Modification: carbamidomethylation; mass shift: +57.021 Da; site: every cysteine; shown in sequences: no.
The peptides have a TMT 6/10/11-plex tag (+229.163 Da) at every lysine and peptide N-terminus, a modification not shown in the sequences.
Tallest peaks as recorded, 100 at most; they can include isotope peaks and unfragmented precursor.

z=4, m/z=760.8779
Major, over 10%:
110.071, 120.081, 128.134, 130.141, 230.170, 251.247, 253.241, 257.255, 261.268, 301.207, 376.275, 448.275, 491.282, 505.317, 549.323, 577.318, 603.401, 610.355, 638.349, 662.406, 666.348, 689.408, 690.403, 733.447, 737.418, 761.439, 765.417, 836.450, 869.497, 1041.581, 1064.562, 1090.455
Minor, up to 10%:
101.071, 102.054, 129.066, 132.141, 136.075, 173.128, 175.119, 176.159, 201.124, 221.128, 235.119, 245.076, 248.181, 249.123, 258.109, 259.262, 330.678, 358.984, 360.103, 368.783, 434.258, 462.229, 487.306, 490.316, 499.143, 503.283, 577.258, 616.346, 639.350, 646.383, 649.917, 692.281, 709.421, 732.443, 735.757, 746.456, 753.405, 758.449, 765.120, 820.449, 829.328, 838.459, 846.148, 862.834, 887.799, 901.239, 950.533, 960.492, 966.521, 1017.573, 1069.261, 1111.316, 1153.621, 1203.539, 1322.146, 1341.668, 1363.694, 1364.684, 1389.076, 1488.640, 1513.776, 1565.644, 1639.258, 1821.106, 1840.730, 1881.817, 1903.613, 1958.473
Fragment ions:
  376.275 y1
  505.317 y2
  966.521 y7
  503.283 b2
  666.348 b3
  765.417 b4
  836.450 b5
  1064.562 b7
  487.306 y2-H2O
  638.349 a3
  737.418 a4
  101.071 immonium Q
  102.054 immonium E
  120.081 immonium F
  136.075 immonium Y
  230.170 cleaved tag
  128.134 tag reporter
  130.141 tag reporter
  639.350 a3 isotope
Possible sequences:
#1 LCYVALDFEQEM[Oxidation]STAASSSSLEK 0.90
PTMs: oxidation on M12
Molecular formula: C125[13C]8H212N28[15N]2O46S2
Precursor mass error: +0.1 ppm
Matched intensity: 30%
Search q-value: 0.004
Stretches of unproven order: L1-C2, L6-D7, F8-A16, S17-L21

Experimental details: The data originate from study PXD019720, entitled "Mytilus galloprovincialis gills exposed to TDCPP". The biological source of the sample is Mytilus galloprovincialis. Conditions of this sample: run type: fraction series; material: gills; mixed conditions: control, solvent control (acetone) and TDCPP 10 µg/L at 7 and 28 days; extract: high pH reversed-phase peptide fraction; fraction: fraction 5. The peptides result from digestion with trypsin. Instrument used: LTQ Orbitrap Elite.